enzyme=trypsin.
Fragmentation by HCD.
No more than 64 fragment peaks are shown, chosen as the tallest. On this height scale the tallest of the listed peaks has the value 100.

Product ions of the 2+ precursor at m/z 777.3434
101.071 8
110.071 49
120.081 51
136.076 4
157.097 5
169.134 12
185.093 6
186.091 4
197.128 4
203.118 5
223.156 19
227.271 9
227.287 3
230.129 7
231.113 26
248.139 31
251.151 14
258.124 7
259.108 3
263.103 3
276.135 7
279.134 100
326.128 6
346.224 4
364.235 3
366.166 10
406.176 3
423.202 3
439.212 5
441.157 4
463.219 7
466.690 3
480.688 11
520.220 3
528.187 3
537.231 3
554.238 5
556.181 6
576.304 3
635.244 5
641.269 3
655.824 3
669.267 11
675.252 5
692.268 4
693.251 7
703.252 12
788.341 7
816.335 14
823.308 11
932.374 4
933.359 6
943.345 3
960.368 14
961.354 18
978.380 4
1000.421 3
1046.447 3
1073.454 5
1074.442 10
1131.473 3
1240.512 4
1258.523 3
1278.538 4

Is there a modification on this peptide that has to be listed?
No, nothing to report.

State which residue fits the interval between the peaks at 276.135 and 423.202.
Peak-to-peak difference 147.067; matches phenylalanine (F), residue mass 147.068.

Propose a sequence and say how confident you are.
- QFFDDGMHLPSPY (0.99)

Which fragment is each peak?
y2 (279.134), y3 (366.166), y4 (463.219), y5 (576.304), y10 (1131.473), y11 (1278.538), b2 (276.135), b3 (423.202), b8 (978.380), b2-H2O (258.124), b2-NH3 (259.108), b3-NH3 (406.176), b4-H2O (520.220), b5-H2O (635.244), b6-H2O (692.268), b6-NH3 (693.251), b7-H2O (823.308), b8-H2O (960.368), b8-NH3 (961.354), b8-H2O++ (480.688), b9-H2O (1073.454), b9-NH3 (1074.442), b9-H2O++ (537.231), b11-NH3 (1258.523), a1 (101.071), a2 (248.139), int PS-CO (157.097), int PS (185.093), int HL-CO (223.156), int HL (251.151), int FD (263.103), int GMH (326.128), int GMHL (439.212), int DGMH (441.157), H immonium (110.071), F immonium (120.081), Y immonium (136.076)

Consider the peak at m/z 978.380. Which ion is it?
It is b8 at m/z 978.380: the first 8 residues (QFFDDGMH), charge 1+.

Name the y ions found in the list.
y2, y3, y4, y5, y10 and y11.

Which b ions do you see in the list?
b2, b3 and b8.